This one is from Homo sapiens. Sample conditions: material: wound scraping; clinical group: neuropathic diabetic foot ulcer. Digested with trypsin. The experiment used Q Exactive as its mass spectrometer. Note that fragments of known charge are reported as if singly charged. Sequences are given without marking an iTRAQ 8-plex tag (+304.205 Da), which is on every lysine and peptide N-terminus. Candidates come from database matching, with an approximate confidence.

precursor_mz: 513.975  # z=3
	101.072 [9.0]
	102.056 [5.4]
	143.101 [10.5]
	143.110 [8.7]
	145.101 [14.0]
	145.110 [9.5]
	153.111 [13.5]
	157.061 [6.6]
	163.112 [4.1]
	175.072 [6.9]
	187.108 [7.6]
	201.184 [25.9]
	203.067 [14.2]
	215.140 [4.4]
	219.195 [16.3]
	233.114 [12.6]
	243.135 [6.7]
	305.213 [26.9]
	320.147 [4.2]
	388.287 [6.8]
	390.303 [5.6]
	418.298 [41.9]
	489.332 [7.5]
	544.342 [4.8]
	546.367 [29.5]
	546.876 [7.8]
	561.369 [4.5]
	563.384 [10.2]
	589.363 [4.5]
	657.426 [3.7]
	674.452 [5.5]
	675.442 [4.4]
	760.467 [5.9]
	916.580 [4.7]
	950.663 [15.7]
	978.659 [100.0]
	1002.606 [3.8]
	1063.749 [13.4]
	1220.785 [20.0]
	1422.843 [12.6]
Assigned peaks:
| m/z | ion |
|---|---|
| 233.114 | y2 +DV |
| 320.147 | y3 +S |
| 418.298 | b1 +I |
| 978.659 | b3 +QK |
| 1220.785 | b5 +LE |
| 1422.843 | b7 +SD |
| 390.303 | a1 |
| 950.663 | a3 |
| 175.072 | SD-28 internal |
| 203.067 | SD internal |
| 215.140 | LE-28 internal |
| 243.135 | LE internal |
| 561.369 | QK internal |
| 674.452 | QKL internal |
| 101.072 | immonium Q |
| 102.056 | immonium E |
| 305.213 | tag ion |
Top candidate: IQKLESDV
Reliability: very high, 99%
Chemical formula: C54[13C]14H118N16[15N]2O21
Monoisotopic mass: 1538.9129 Da
Protein: Fibrinogen beta chain (FGB, P02675)
Protein positions: 209-216
Taxon: Homo sapiens
Specificity: one end was not made by the enzyme
Order not fixed by the main ion series: Q2-K3, L4-E5